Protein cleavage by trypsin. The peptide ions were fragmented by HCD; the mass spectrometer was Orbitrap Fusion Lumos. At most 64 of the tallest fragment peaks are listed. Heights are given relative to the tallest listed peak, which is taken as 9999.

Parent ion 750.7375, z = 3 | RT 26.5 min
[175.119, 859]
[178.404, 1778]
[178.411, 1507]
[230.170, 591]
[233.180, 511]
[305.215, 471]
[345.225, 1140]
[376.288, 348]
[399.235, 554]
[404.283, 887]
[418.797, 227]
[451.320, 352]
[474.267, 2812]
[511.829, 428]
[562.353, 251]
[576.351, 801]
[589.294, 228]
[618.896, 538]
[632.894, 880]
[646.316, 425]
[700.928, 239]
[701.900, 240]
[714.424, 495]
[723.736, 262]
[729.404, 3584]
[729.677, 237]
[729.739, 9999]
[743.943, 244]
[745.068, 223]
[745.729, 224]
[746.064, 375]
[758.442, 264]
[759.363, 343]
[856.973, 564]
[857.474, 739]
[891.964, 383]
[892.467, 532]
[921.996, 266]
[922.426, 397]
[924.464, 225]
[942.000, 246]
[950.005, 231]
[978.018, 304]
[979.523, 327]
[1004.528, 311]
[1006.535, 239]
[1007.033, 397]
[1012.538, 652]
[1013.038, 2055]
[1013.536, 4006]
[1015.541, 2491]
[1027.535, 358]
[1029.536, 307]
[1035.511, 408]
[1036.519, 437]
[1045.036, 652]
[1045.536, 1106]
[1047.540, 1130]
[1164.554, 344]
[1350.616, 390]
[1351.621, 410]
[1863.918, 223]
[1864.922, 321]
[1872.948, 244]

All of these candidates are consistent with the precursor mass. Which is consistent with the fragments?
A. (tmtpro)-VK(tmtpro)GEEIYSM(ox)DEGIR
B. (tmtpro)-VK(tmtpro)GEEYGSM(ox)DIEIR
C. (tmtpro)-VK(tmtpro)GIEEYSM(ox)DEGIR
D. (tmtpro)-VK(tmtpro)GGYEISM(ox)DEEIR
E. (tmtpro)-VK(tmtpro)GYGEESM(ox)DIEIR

(tmtpro)-VK(tmtpro)GEEIYSM(ox)DEGIR, candidate A.

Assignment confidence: high, 99%
Peak assignments: [(175.119, "y1+"), (345.225, "y3+"), (474.267, "y4+"), (589.294, "y5+"), (404.283, "b1+"), (418.797, "b2++"), (511.829, "b4++"), (576.351, "b5++"), (632.894, "b6++"), (714.424, "b7++"), (759.363, "y7-CH4SO+"), (922.426, "y8-CH4SO+"), (1035.511, "y9-CH4SO+"), (1164.554, "y10-CH4SO+"), (1350.616, "y12-CH4SO+"), (1029.536, "b13-H2O++"), (376.288, "a1+"), (729.404, "prec-CH4SO+++"), (745.068, "prec-NH3+++"), (305.215, "tag ion"), (1036.519, "y9-CH4SO+ 13C"), (1351.621, "y12-CH4SO+ 13C")]